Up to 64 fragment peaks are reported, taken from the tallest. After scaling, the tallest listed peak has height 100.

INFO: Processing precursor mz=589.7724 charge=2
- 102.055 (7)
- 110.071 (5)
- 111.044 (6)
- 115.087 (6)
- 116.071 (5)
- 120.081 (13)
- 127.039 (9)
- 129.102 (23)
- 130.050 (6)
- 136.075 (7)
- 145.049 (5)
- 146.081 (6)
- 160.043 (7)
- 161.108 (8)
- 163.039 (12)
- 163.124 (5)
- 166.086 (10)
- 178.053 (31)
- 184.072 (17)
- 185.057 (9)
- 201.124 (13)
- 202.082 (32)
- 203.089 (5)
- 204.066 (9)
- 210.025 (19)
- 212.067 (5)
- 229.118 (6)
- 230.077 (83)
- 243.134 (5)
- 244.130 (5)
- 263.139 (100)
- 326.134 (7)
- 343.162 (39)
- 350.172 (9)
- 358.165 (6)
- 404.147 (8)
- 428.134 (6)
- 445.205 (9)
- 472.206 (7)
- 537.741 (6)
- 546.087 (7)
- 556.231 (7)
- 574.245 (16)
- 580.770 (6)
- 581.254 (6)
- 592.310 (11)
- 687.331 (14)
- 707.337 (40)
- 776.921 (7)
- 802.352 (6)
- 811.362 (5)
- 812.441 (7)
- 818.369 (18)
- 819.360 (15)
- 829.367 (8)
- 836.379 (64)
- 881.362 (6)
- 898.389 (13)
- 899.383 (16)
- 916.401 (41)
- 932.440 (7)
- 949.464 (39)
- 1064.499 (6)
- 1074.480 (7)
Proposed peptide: NDLEDKNSPF
How sure: 99%
Calculated monoisotopic mass: 1177.5251 Da | Precursor error: +4.3 ppm | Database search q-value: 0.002 | Protein match: FXYD domain-containing ion transport regulator 3 (FXYD3, Q14802) | Location: 21-30 | Species: Homo sapiens
Annotation: {"263.14": "y2", "230.08": "b2", "836.38": "y7", "916.40": "b8", "707.34": "y6", "343.16": "b3", "949.46": "y8", "202.08": "a2", "818.37": "y7-H2O", "899.38": "b8-NH3", "819.36": "y7-NH3", "120.08": "imm F", "898.39": "b8-H2O", "201.12": "internal DL-CO", "592.31": "y5", "166.09": "y1", "350.17": "y3", "445.21": "internal DKNS", "829.37": "b7", "102.06": "imm E", "326.13": "b3-NH3", "472.21": "b4", "932.44": "y8-NH3", "581.25": "precursor-NH3 2+", "358.17": "b6 2+", "580.77": "precursor-H2O 2+", "229.12": "internal DL", "1064.50": "y9", "811.36": "b7-H2O", "212.07": "b2-H2O", "244.13": "internal DK", "243.13": "internal LE"}

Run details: Source organism: Homo sapiens. Human ileum-derived organoids with doxycycline-inducible NEUROG3 were differentiated into enteroendocrine cells to study prohormone processing. CRISPR-Cas9 knockouts of hormone-processing proteases (PCSK1, PCSK2, PCSK1/PCSK2, CPE, CPB1 and others) were compared with parental and wild-type sibling clones by peptidomics of intracellular lysates and stimulated secretomes, in technical triplicates. Digestion protocol: none (no protease). Tandem mass spectra were obtained on Orbitrap Exploris 480.